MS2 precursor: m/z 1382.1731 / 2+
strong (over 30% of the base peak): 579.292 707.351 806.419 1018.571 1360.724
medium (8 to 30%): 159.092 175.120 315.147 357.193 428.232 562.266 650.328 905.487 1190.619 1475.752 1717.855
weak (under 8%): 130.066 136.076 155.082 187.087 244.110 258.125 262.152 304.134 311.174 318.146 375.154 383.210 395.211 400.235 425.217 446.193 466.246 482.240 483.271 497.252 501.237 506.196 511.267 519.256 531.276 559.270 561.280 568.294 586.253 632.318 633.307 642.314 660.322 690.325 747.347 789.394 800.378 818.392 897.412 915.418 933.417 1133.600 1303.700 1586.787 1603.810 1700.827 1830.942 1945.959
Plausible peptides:
  LGWAMTSADLNQDGLGDLVVGAPGYSR [99%]
PTMs: none; Formula: C120H187N33O40S; Error: -0.6 ppm; Explained intensity: 92%; Protein's organism: Zalophus californianus
Peak assignments:
175.120  y1
262.152  y2
425.217  y3
482.240  y4
579.292  y5
650.328  y6
707.351  y7
806.419  y8
905.487  y9
1018.571  y10
1133.600  y11
1190.619  y12
1303.700  y13
1360.724  y14
1475.752  y15
1603.810  y16
1717.855  y17
1830.942  y18
1945.959  y19
357.193  b3
428.232  b4
559.270  b5
660.322  b6
747.347  b7
818.392  b8
933.417  b9
561.280  y5-H2O
562.266  y5-NH3
632.318  y6-H2O
633.307  y6-NH3
690.325  y7-NH3
789.394  y8-NH3
1586.787  y16-NH3
1700.827  y17-NH3
642.314  b6-H2O
800.378  b8-H2O
400.235  a4
531.276  a5
155.082  int PG
244.110  int GW
258.125  int WA
304.134  int AMT
315.147  int GWA
318.146  int PGY
375.154  int TSAD
136.076  imm Y
159.092  imm W

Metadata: The biological material was derived from Zalophus californianus. The sample: material: plasma, undepleted. Protease: trypsin. What were the spectra measured on? Orbitrap Fusion Lumos.